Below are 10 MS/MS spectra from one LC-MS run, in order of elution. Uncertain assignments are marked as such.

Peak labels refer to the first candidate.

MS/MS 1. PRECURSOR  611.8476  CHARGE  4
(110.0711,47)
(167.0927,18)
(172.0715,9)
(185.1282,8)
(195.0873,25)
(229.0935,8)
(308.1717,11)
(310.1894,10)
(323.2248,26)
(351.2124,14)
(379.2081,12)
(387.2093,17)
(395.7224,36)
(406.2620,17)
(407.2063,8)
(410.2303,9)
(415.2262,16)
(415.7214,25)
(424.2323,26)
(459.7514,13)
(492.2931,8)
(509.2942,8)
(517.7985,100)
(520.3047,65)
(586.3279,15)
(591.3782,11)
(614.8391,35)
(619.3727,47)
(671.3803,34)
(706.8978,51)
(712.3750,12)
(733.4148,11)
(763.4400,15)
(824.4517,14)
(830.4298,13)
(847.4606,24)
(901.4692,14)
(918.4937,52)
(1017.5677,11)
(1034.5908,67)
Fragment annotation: -
Top candidate: no reliable match

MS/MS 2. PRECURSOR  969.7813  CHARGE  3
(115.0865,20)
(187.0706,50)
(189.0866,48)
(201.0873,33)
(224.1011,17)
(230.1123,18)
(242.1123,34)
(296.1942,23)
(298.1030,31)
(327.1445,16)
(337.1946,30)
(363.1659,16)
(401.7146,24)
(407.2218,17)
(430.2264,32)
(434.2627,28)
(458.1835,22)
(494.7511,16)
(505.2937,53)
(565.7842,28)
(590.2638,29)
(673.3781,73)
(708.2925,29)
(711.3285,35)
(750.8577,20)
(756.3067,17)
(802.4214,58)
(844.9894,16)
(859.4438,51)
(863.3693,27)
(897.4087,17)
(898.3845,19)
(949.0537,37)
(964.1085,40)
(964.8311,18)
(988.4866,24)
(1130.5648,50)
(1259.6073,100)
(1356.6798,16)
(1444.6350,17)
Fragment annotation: 434.2627 [b1+ +(tmtpro)-E], 505.2937 [b2+ +A], 673.3781 [b4+ +PA], 802.4214 [b5+ +E], 859.4438 [b6+ +G], 988.4866 [b7+ +E], 1130.5648 [b9+ +AA], 1259.6073 [b10+ +E], 1356.6798 [b11+ +P], 189.0866 [y2-H2O+], 863.3693 [y10-H2O+], 964.1085 [prec-NH3+++], 187.0706 [internal EG], 201.0873 [internal AE], 224.1011 [internal PGS-H2O], 230.1123 [internal AAS], 242.1123 [internal PGS]
Top candidate: (tmtpro)-EAPAEGEAAEPGSPTAAEGEAASAASSTS
Chance of being right: 90%

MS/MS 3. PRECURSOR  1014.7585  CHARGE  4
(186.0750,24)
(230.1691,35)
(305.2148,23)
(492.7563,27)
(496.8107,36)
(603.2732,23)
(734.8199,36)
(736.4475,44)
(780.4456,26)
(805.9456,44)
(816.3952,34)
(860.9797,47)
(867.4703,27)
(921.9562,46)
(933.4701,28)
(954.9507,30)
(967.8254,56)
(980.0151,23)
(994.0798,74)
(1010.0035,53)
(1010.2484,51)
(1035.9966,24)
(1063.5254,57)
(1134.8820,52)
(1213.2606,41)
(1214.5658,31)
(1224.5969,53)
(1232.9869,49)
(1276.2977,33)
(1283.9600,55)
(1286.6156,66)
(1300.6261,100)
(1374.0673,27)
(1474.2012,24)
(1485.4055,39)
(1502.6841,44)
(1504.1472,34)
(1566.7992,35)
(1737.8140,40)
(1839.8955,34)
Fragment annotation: 780.4456 [y4+], 867.4703 [y5+ +S], 1839.8955 [b11+], 1063.5254 [b20+++], 805.9456 [y9-H2O++], 1010.0035 [prec-H2O++++], 1010.2484 [prec-NH3++++], 305.2148 [tag ion]
Top candidate: (tmtpro)-DK(tmtpro)EEAEEEEAAEEEEAAK(tmtpro)EESEEAK(tmtpro) isolated at M+1
Chance of being right: 50%

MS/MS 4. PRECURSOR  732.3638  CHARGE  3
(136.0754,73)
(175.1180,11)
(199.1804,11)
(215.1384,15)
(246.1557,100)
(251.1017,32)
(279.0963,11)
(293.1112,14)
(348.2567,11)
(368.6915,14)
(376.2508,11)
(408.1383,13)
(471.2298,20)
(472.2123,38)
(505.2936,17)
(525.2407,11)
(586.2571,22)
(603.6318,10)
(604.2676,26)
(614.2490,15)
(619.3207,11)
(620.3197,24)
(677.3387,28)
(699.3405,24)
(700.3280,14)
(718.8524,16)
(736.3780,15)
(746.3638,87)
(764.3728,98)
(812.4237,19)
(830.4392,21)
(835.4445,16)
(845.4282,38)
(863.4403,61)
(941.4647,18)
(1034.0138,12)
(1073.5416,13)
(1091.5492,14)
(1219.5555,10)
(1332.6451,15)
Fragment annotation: -
Top candidate: no peptide assigned

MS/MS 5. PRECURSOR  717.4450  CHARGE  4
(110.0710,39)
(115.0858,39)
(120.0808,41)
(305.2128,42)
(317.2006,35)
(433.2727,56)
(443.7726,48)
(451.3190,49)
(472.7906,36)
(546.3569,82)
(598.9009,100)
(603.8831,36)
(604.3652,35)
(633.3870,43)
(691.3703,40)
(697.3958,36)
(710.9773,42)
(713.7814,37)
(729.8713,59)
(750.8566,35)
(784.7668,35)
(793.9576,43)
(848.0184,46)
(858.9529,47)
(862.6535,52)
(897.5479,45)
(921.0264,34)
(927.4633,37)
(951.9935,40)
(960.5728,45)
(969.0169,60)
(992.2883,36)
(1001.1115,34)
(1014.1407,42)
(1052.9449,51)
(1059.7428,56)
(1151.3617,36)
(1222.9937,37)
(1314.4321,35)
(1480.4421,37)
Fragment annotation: 451.3190 [y1+ +K(tmtpro)], 598.9009 [y5++], 848.0184 [y10++], 897.5479 [y11++ +V], 433.2727 [b1+ +(tmtpro)-Q], 546.3569 [b2+ +I], 633.3870 [b3+ +S], 305.2128 [tag ion]
Top candidate: (tmtpro)-QISIRGIVGVENVAELK(tmtpro)K(tmtpro) isolated at M+1
Chance of being right: 55%
Runners-up: (tmtpro)-QISIRGIVGVEN(deam)VAELK(tmtpro)K(tmtpro) [20%]

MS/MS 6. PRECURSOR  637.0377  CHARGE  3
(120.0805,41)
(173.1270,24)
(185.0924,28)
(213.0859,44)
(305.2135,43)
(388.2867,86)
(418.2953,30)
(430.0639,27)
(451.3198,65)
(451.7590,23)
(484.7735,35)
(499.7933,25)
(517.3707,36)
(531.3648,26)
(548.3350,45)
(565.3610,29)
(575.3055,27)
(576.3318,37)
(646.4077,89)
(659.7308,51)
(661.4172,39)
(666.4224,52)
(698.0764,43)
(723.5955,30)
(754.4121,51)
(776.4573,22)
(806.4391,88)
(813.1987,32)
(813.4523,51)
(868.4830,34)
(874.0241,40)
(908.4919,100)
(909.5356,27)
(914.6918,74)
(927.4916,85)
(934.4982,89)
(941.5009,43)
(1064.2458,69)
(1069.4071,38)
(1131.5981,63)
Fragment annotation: 451.3198 [y1+ +K(tmtpro)], 548.3350 [y2+ +N(-nh3)], 661.4172 [y3+ +L], 418.2953 [b1+ +(tmtpro)-L], 517.3707 [b2+ +V], 646.4077 [b3+ +E], 806.4391 [b4+ +C(cam)], 1131.5981 [b7-H2O+], 305.2135 [tag ion]
Top candidate: (tmtpro)-LVEC(cam)LETVLN(-nh3)K(tmtpro)
Chance of being right: 70%

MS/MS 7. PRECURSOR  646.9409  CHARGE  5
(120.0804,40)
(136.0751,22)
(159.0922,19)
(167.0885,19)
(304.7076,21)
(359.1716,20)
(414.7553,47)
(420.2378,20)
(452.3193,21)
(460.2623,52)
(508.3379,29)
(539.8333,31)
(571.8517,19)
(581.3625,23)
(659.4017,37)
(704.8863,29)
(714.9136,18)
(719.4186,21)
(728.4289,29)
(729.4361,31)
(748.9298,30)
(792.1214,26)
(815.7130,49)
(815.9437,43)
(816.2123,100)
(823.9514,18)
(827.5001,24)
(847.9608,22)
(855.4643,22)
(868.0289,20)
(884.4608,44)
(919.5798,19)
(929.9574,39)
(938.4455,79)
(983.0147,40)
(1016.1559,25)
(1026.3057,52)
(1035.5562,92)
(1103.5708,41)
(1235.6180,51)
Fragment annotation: 508.3379 [y2+ +GK(tmtpro)], 581.3625 [b2+ +(tmtpro)-LY], 728.4289 [b3+ +F], 827.5001 [b4+ +V], 1103.5708 [b6+ +M(ox)E], 120.0804 [immonium F], 136.0751 [immonium Y], 729.4361 [b3+ isotope]
Top candidate: (tmtpro)-LYFVM(ox)EYVNGGDLMYHIQQVGK(tmtpro) isolated at M+2
Chance of being right: 45%

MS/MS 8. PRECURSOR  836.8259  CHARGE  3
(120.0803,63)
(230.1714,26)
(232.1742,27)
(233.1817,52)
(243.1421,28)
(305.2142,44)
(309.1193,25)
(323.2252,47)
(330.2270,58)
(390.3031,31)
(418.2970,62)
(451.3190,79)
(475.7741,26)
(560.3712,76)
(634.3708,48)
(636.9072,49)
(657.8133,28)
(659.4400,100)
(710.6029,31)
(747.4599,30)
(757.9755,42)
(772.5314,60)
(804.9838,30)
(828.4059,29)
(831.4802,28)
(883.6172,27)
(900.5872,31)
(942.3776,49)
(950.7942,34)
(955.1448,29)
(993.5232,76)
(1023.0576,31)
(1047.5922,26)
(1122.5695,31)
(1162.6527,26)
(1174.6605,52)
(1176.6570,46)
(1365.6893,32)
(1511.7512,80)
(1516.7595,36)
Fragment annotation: 451.3190 [y1+ +K(tmtpro)], 883.6172 [y2+ +K(tmtpro)], 636.9072 [y5++ +EFL], 757.9755 [y7++ +EI], 418.2970 [b1+ +(tmtpro)-I], 634.3708 [b3+ +ES], 747.4599 [b4+ +L], 993.5232 [b6+ +MD], 1122.5695 [b7+ +E], 1511.7512 [b10+ +IEF], 390.3031 [a1+], 120.0803 [immonium F], 305.2142 [tag ion]
Top candidate: (tmtpro)-IESLMDEIEFLK(tmtpro)K(tmtpro) isolated at M+1
Chance of being right: 99%

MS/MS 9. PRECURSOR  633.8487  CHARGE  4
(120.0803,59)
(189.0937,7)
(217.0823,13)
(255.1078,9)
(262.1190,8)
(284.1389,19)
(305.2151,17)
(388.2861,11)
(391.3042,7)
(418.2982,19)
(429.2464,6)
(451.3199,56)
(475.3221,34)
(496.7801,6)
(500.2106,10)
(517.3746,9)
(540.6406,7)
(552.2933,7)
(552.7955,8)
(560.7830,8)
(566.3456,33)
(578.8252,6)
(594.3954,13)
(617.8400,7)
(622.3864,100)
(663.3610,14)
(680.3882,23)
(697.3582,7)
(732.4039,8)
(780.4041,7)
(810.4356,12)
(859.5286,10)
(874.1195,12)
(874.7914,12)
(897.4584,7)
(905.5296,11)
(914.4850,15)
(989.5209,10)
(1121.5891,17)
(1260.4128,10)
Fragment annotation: 451.3199 [y1+ +K(tmtpro)], 566.3456 [y2+ +D], 680.3882 [y3+ +N], 914.4850 [y5+ +SF], 418.2982 [b1+ +(tmtpro)-I], 475.3221 [b2+ +G], 622.3864 [b3+ +F], 905.5296 [b5+ +PW], 1121.5891 [b7+ +SE], 663.3610 [y3-NH3+], 810.4356 [y4-NH3+], 897.4584 [y5-NH3+], 594.3954 [a3+], 217.0823 [internal SE], 262.1190 [internal FN], 284.1389 [internal PW], 500.2106 [internal PWSE], 120.0803 [immonium F], 305.2151 [tag ion]
Top candidate: (tmtpro)-IGFPWSEIRN(deam)ISFNDK(tmtpro)
Chance of being right: 90%

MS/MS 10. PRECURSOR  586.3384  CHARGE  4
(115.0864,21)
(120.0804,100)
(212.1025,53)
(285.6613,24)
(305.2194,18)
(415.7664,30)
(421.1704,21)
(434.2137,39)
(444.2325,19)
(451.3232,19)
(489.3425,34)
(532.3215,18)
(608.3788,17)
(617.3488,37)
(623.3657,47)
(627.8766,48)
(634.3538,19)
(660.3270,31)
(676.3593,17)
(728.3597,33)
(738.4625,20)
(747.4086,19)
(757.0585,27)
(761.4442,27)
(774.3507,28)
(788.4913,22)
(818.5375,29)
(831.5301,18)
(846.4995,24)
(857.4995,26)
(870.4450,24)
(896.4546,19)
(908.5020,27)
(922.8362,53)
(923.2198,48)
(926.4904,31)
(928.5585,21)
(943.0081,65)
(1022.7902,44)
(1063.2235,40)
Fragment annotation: 451.3232 [y1+ +K(tmtpro)], 623.3657 [y3+ +DG], 761.4442 [b4+], 908.5020 [b5+ +F], 831.5301 [y5-H2O+], 120.0804 [immonium F]
Top candidate: (tmtpro)-LDLDFPNLPYLLDGK(tmtpro) isolated at M+1
Chance of being right: 40%

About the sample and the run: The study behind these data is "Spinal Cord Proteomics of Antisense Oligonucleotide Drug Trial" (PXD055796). Origin (species): Homo sapiens. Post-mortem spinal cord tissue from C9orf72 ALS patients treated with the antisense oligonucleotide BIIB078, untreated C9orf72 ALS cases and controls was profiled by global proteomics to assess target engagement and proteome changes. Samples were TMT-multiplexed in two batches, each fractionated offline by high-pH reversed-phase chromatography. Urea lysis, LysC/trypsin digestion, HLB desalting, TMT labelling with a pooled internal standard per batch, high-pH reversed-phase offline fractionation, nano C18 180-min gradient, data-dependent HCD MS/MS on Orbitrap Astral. Conditions of this sample: run type: fraction series; material: spinal cord tissue; extract: high-pH reversed-phase peptide fraction; fraction: 23. Digestion: trypsin. Fragment spectra were generated by HCD and measured on Orbitrap Astral.